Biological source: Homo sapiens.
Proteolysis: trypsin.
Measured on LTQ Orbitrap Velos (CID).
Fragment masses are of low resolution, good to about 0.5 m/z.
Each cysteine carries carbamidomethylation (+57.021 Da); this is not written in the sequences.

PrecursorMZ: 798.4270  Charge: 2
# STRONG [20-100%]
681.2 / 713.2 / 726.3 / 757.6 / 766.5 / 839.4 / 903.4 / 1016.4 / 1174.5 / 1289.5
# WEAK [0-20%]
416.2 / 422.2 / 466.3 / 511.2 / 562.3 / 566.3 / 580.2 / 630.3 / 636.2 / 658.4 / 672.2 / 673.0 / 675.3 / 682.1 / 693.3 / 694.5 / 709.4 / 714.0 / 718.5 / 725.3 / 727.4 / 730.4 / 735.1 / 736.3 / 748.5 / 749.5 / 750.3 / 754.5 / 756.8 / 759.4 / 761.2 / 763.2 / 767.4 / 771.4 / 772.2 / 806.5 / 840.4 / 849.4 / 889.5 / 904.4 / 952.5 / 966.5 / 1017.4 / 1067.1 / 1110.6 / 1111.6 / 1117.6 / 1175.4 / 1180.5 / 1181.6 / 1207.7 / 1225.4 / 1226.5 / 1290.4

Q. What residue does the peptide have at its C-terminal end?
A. Lysine, symbol K.

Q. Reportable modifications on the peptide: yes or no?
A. The answer is yes: a heavy SILAC label on K3, oxidation on M12 and a heavy SILAC label on K14.

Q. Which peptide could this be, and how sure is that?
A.
#1 GLK[+8.0142]DGTILCTLM[+15.9949]NK[+8.0142] (confidence 99%)

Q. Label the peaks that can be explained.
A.
416.2	y3
630.3	y5
903.4	y7
1016.4	y8
1117.6	y9
1174.5	y10
1289.5	y11
422.2	b4
580.2	b6
693.3	b7
806.5	b8
966.5	b9
1180.5	b11
511.2	y4-H2O
562.3	b6-H2O
675.3	b7-H2O
904.4	y7+i
1017.4	y8+i
1175.4	y10+i
1181.6	b11+i
1290.4	y11+i

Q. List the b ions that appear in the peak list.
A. b4, b6, b7, b8, b9 and b11.

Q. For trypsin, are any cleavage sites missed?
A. None present.

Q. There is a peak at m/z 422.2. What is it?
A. m/z 422.2 corresponds to b4, i.e. the first 4 residues (GLKD), charge 1+.